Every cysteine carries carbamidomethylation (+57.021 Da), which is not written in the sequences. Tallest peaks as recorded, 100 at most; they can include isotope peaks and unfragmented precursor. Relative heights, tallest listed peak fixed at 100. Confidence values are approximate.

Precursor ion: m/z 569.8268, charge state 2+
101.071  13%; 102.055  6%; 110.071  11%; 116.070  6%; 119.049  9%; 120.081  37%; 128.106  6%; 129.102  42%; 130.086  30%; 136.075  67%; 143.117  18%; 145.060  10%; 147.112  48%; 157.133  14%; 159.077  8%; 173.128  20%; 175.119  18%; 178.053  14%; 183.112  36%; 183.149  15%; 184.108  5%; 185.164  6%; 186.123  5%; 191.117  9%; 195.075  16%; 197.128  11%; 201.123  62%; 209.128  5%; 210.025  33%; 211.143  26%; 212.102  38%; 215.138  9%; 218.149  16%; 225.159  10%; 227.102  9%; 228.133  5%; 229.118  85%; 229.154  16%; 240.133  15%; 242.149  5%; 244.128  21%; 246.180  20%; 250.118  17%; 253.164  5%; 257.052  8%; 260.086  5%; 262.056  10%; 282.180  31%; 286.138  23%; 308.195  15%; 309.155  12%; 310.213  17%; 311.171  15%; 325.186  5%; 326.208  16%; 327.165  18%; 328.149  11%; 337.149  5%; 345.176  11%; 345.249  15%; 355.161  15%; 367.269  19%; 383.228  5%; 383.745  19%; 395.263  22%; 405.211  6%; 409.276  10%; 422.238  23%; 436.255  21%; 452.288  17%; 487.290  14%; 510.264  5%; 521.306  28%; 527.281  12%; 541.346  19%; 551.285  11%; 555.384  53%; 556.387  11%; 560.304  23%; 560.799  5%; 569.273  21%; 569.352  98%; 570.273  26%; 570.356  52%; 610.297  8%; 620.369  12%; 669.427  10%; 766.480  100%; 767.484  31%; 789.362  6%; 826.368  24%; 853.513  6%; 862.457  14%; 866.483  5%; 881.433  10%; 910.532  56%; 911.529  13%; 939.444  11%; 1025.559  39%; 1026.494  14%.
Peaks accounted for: 147.112 is y1 +K | 246.180 is y2 +V | 345.249 is y3 +V | 555.384 is y5 +PL | 669.427 is y6 +N | 766.480 is y7 +P | 383.745 is y7^2+ | 853.513 is y8 +S | 910.532 is y9 +G | 1025.559 is y10 +D | 229.118 is b2 +LD | 286.138 is b3 +G | 129.102 is y1-H2O | 130.086 is y1-NH3 | 229.154 is y2-NH3 | 355.161 is b4-H2O | 201.123 is a2 | 260.086 is internal-DGS | 309.155 is internal-PNP | 310.213 is internal-PLV | 325.186 is internal-NPL | 409.276 is internal-PLVV | 422.238 is internal-PNPL | 521.306 is internal-PNPLV | 556.387 is y5 iso1 | 767.484 is y7 iso1 | 911.529 is y9 iso1
Candidate: LDGSPNPLVVK
Certainty: 0.99
Mods: none
Molecular formula: C51H87N13O16
Monoisotopic mass: 1137.6394 Da
Bond coverage: 9 of 10
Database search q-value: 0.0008
Taxon: Dictyostelium discoideum
Precursor neutral mass: 1137.639 Da
Stretches of unproven order: P7-L8

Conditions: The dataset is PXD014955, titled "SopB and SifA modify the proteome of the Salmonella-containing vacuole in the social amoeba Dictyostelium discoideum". The study's record names Dictyostelium discoideum and Salmonella enterica subsp. enterica serovar Typhimurium str. 14028S. The study asks how the Salmonella Typhimurium effectors SopB and SifA remodel the Salmonella-containing vacuole in the amoeba Dictyostelium discoideum. Fractions enriched in the vacuoles were isolated from amoebae infected with wild-type, sopB or sifA bacteria and analysed by gel-fractionated shotgun proteomics. Sample details: fraction: gel slice 5. The protease here was trypsin. The instrument was Q Exactive, and the fragmentation method was HCD.